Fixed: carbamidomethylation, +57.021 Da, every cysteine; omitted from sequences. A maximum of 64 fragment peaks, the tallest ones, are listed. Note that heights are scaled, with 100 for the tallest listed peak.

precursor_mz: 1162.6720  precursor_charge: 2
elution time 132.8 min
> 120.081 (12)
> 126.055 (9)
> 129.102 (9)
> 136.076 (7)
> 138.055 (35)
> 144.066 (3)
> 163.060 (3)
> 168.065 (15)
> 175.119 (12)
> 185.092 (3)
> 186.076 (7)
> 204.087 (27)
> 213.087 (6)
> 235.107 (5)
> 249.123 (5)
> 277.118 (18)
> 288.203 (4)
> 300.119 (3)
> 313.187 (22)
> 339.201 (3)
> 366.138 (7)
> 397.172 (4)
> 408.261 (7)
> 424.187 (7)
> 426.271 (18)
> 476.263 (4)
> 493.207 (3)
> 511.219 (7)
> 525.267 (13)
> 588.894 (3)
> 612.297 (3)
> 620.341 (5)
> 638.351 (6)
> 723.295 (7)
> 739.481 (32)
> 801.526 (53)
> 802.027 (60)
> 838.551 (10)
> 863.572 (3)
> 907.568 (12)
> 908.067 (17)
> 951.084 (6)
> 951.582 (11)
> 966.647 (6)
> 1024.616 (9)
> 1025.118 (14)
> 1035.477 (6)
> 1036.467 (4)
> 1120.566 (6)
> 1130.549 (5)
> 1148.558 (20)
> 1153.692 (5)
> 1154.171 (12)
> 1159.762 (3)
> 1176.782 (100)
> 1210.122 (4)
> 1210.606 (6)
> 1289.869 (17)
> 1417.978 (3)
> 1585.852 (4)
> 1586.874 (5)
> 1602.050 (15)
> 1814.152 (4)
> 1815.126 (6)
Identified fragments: 175.119 (y1 +R), 288.203 (y2 +L), 739.481 (y6), 838.551 (y7 +V), 966.647 (y8 +K), 1176.782 (y10 +PI), 588.894 (y10(2+)), 1289.869 (y11 +I), 1602.050 (y14 +PSK), 801.526 (y14(2+)), 907.568 (y16(2+) +PD), 951.084 (y17(2+) +S), 1024.616 (y18(2+) +F), 277.118 (b2 +FE), 424.187 (b3 +F), 511.219 (b4 +S), 723.295 (b6 +PD), 1035.477 (b9 +PSK), 1148.558 (b10 +I), 1585.852 (b14), 1159.762 (y10-NH3), 493.207 (b4-H2O), 1130.549 (b10-H2O), 249.123 (a2), 1120.566 (a10), 185.092 (int SP), 213.087 (int PD), 235.107 (int FS), 300.119 (int SPD), 313.187 (int PSK), 339.201 (int PQL), 397.172 (int SPDP), 426.271 (int PSKI), 525.267 (int PDPSK), 638.351 (int PDPSKI), 120.081 (immonium F), 802.027 (y14(2+) M+1), 908.067 (y16(2+) M+1), 951.582 (y17(2+) M+1), 1025.118 (y18(2+) M+1)
Rank 1: FEFSPDPSKIPIKVPQLILR
P(correct): 0.99
Runners-up: none
Mods: none
Elemental formula: C111H178N26O28
Intensity explained: 75%
Protein match: Cytochrome P450 4B1 (Cyp4b1, Q64462)
Residues: 474-493
Precursor neutral mass: 2323.329 Da
Order taken from the database: F1-E2, P5-D6, P7-K9, P11-I12, P15-I18

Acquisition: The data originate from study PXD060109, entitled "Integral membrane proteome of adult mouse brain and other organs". Source species: Mus musculus. Protease used: trypsin.